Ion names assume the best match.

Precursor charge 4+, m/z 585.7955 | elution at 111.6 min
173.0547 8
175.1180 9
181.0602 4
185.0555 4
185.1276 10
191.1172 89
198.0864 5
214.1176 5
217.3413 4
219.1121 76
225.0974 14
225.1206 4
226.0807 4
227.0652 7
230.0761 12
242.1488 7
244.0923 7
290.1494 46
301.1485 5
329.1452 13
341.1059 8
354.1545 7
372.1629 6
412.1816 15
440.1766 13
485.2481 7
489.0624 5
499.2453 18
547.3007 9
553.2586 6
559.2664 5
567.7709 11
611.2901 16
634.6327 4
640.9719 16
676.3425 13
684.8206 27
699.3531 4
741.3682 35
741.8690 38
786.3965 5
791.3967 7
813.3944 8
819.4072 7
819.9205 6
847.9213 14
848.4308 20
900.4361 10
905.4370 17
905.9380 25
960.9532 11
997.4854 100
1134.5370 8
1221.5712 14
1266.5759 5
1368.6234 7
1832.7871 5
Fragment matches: y1 +R 175.1180, y4 +QIM 547.3007, y5 +E 676.3425, y6 +H 813.3944, y7 +S 900.4361, y8 +P 997.4854, y8 2+ 499.2453, y9 +H 1134.5370, y9 2+ 567.7709, y10 +S 1221.5712, y10 2+ 611.2901, y11 +F 1368.6234, y11 2+ 684.8206, y12 2+ +L 741.3682, y14 2+ +GV 819.4072, y15 2+ +G 847.9213, y16 2+ +D 905.4370, b2 +AF 219.1121, b3 +A 290.1494, y9-NH3 2+ 559.2664, y17-NH3 2+ 960.9532, a2 191.1172, internal-DG 173.0547, internal-AL 185.1276, internal-GGV 214.1176, internal-SH 225.0974, internal-DGG 230.0761, internal-LQ 242.1488, internal-QD 244.0923, internal-DGGV 329.1452, internal-FSH-H2O 354.1545, internal-FSH 372.1629, internal-LFSH 485.2481, y12 2+ isotope 741.8690, y15 2+ isotope 848.4308, y16 2+ isotope 905.9380
Proposed peptide: AFALQDGGVLFSHPSHEQIMR [0.99]
PTMs: none | Monoisotopic mass: 2339.1481 Da | Share of listed intensity explained: 84% | Bond coverage: 15 of 20 | Residues the ladder does not order: A1-F2, L4-Q5, G8-V9, Q18-M20

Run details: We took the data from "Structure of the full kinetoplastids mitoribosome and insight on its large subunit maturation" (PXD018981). The study's record names Leishmania tarentolae and Trypanosoma cruzi cruzi. For digestion, trypsin was used. Spectra were acquired on Q Exactive.